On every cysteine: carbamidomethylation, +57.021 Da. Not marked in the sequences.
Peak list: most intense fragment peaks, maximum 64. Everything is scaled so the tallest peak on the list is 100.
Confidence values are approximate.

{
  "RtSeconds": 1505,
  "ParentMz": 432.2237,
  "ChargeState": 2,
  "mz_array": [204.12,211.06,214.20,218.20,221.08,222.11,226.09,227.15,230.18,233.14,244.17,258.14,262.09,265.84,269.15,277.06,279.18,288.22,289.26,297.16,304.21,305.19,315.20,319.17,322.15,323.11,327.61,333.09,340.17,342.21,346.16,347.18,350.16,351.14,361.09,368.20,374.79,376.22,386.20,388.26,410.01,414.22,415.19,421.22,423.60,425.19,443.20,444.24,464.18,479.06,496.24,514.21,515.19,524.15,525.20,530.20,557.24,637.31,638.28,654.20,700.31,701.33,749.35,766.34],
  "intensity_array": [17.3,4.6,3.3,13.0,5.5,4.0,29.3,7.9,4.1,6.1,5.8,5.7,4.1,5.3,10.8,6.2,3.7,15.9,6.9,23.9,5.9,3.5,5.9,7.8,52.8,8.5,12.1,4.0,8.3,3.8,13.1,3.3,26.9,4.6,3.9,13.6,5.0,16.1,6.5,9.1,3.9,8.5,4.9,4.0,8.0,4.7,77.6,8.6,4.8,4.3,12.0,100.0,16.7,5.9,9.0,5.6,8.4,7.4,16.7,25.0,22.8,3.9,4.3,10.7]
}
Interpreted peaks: 218.20 y2 +AK, 346.16 y4 +GA, 443.20 y5 +P, 514.21 y6 +A, 700.31 y7 +W, 350.16 b2 +YW, 421.22 b3 +A, 425.19 y5-18, 496.24 y6-18, 557.24 b5-18, 322.15 a2, 351.14 b2+i, 444.24 y5+i, 515.19 y6+i, 701.33 y7+i
Possible peptides:
1. YWAPGAAK [0.99]
Mods: none
Monoisotopic mass: 862.4337 Da
Precursor error: -1.0 ppm
Backbone bonds with an ion: 5 of 7
Species: Bacillus subtilis
Precursor neutral mass: 862.433 Da
Order not shown by the fragments: G5-A6, A7-K8

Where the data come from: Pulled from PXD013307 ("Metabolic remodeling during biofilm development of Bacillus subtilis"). Origin (species): Bacillus subtilis subsp. subtilis NCIB 3610 = ATCC 6051 = DSM 10. Conditions of this sample: strain: NCIB 3610; material: pellicle biofilm cells; time: 28 h. enzyme=trypsin. These are HCD spectra. Fragment tolerance: 0.5 m/z.